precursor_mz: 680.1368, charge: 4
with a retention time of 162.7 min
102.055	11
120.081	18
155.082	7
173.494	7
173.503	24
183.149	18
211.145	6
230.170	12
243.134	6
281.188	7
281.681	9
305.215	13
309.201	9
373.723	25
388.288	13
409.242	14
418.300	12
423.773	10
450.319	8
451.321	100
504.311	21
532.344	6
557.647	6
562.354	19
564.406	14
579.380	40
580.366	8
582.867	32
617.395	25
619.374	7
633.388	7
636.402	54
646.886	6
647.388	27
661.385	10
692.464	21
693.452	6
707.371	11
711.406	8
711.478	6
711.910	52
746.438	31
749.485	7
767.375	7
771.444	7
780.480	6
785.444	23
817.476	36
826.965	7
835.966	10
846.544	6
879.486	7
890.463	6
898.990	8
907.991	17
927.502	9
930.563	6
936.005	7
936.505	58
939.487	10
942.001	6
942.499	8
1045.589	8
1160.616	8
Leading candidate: [TMTpro]-LNEAK[TMTpro]EEFTSGGPLGQK[TMTpro]
How sure: 99%
PTMs: a TMTpro tag on the N-terminus, a TMTpro tag on K5 and a TMTpro tag on K17 | Monoisotopic mass: 2716.5217 Da | Precursor mass error: -1.3 ppm | Cleavages seen: 15 of 16 | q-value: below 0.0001 | From protein: Platelet-activating factor acetylhydrolase IB subunit beta (Pafah1b1, P63005) | Location: 72-88 | Observed mass: 2716.518 Da | Stretches of unproven order: A4-K5
Fragment ions: 451.32 [y(1)], 579.38 [y(2)], 636.40 [y(3)], 749.49 [y(4)], 846.54 [y(5)], 423.77 [y(5)²⁺], 418.30 [b(1)], 532.34 [b(2)], 661.39 [b(3)], 582.87 [b(5)²⁺], 647.39 [b(6)²⁺], 711.91 [b(7)²⁺], 785.44 [b(8)²⁺], 835.97 [b(9)²⁺], 879.49 [b(10)²⁺], 907.99 [b(11)²⁺], 936.51 [b(12)²⁺], 562.35 [y(2)-NH3], 281.68 [y(2)-NH3²⁺], 619.37 [y(3)-NH3], 826.97 [b(9)-H2O²⁺], 898.99 [b(11)-H2O²⁺], 927.50 [b(12)-H2O²⁺], 633.39 [a(3)], 155.08 [int(GP)], 183.15 [int(PL-CO)], 211.15 [int(PL)], 102.06 [immonium E], 120.08 [immonium F], 305.22 [intact tag]

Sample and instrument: The origin of the sample is Mus musculus. Proteolysis: trypsin. Acquisition details: instrument Orbitrap Fusion, fragmentation HCD.